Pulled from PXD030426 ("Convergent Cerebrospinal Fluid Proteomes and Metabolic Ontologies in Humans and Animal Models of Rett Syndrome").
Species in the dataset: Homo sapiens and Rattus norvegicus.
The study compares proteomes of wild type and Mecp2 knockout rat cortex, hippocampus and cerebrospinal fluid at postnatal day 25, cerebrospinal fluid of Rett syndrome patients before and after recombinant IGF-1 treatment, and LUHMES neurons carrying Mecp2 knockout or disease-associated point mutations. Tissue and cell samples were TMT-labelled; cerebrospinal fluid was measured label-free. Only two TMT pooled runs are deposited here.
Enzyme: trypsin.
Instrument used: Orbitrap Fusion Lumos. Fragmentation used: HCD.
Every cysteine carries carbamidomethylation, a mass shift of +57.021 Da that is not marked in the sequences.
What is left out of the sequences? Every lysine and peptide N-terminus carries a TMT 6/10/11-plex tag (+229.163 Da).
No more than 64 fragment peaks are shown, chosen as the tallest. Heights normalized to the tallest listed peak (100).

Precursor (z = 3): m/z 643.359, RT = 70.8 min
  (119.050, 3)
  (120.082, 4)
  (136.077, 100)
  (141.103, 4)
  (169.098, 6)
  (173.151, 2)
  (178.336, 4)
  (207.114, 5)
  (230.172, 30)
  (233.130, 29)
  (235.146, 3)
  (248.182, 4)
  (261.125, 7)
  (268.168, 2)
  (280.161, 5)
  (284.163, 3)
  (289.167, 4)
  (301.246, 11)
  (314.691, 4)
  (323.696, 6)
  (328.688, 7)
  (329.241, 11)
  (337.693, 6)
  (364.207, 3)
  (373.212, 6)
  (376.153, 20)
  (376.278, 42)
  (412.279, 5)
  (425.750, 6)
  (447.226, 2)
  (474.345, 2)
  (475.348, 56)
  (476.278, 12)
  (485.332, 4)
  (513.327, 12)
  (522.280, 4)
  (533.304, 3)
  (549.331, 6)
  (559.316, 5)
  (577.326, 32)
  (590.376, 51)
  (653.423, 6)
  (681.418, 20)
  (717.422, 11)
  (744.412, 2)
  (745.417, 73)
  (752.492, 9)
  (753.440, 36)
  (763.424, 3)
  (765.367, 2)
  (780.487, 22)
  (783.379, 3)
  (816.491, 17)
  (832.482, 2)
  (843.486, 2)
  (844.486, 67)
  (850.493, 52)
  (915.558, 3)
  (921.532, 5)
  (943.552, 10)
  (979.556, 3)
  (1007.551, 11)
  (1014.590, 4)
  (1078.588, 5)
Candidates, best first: {"VM[Oxidation]TPAVYAPYDVK": "99%"}
Modified residues: oxidation on M2
Explained intensity: 87%
Bonds covered: 11 of 12
Protein match: Neural cell adhesion molecule L1-like protein (CHL1, O00533)
Taxon: Homo sapiens
Measured neutral mass: 1927.055 Da
Residues whose order the peaks leave open: P4-A5
Marked peaks:
* 136.077 = Imm-Y
* 745.417 = b5
* 844.486 = b6
* 475.348 = y2
* 850.493 = y5
* 590.376 = y3
* 376.278 = y1
* 753.440 = y4
* 577.326 = b3
* 230.172 = tag ion
* 233.130 = internal PY-CO
* 780.487 = b6-CH4SO
* 376.153 = internal PYD
* 681.418 = b5-CH4SO
* 816.491 = a6
* 476.278 = b2
* 513.327 = b3-CH4SO
* 301.246 = a1
* 1007.551 = b7
* 717.422 = a5
* 329.241 = b1
* 943.552 = b7-CH4SO
* 261.125 = internal PY
* 549.331 = a3
* 169.098 = internal PA
* 425.750 = y5 2+
* 412.279 = b2-CH4SO
* 1078.588 = b8
* 559.316 = b3-H2O
* 921.532 = y6
* 1014.590 = b8-CH4SO
* 141.103 = internal PA-CO
* 979.556 = a7
* 268.168 = internal PAV
* 832.482 = y5-H2O